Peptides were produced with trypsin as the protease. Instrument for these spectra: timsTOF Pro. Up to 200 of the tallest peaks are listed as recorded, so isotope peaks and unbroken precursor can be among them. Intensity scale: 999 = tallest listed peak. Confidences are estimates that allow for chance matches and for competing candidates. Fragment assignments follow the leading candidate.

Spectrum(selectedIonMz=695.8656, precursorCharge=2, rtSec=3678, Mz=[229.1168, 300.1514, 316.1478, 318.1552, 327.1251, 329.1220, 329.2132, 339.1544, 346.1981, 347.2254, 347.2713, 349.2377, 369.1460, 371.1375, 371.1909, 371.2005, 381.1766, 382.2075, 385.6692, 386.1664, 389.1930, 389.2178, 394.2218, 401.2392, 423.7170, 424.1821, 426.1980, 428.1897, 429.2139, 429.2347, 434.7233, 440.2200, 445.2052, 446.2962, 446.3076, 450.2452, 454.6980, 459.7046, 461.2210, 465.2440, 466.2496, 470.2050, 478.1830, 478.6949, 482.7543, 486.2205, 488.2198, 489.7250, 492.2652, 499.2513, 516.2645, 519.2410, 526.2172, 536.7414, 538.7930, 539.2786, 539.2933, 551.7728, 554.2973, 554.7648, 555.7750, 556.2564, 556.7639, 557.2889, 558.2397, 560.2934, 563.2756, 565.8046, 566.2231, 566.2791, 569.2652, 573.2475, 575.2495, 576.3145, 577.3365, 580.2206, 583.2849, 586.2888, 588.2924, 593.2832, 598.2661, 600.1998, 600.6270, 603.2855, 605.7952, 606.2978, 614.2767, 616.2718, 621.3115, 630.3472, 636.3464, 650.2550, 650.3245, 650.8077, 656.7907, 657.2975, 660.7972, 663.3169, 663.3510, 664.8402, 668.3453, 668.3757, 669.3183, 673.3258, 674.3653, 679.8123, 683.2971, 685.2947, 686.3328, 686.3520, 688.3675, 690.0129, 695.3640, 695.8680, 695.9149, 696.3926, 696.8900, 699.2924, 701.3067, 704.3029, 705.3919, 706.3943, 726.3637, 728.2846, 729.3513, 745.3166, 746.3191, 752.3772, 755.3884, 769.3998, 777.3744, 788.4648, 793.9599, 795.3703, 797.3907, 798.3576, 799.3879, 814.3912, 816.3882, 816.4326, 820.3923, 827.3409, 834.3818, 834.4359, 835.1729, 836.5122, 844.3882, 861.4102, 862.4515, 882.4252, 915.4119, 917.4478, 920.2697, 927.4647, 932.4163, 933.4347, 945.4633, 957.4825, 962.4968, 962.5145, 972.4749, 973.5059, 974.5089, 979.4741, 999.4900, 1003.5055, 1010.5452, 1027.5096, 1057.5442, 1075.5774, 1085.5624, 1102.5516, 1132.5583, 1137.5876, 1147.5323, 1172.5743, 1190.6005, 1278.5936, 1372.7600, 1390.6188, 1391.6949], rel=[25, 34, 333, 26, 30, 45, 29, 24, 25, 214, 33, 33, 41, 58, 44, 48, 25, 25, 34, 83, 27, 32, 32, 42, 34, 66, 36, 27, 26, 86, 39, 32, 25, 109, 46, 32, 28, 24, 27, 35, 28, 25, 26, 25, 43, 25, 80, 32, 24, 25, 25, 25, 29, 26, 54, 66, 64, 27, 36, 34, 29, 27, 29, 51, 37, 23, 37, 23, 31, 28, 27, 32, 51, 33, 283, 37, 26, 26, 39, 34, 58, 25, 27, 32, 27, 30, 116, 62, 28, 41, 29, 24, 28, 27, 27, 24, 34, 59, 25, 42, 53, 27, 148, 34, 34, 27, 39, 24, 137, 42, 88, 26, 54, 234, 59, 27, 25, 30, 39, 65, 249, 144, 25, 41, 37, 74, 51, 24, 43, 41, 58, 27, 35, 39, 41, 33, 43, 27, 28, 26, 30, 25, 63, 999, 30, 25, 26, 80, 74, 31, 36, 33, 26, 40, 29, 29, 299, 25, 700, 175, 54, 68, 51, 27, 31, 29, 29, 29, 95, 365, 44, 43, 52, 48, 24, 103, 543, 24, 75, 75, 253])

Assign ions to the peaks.
229.1168 LD internal
316.1478 b3+
329.2132 y3-H2O+
347.2254 y3+
371.1909 LQE internal
386.1664 QEQ internal
401.2392 a4+
429.2347 b4+
446.2962 y4+
486.2205 DLQE internal
499.2513 LQEQ internal
539.2786 b5-H2O+
557.2889 b5+
577.3365 y5+
686.3328 b6+
688.3675 y6-NH3+
695.8680 precursor++
705.3919 y6+
706.3943 y6+ 13C
814.3912 b7+
816.4326 y7-H2O+
834.4359 y7+
945.4633 y8-NH3+
962.4968 y8+
1075.5774 y9+
1172.5743 y10-H2O+
1190.6005 y10+

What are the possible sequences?
SLDLQEQMVSIK
Assignment confidence: 99%
Lower-ranked matches: -

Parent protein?
Complement 4B (Chido blood group) (LOC110506677, A0A8K9V0M4, Oncorhynchus mykiss), residues 660 to 671; the same sequence is also encoded elsewhere (other genes: 3).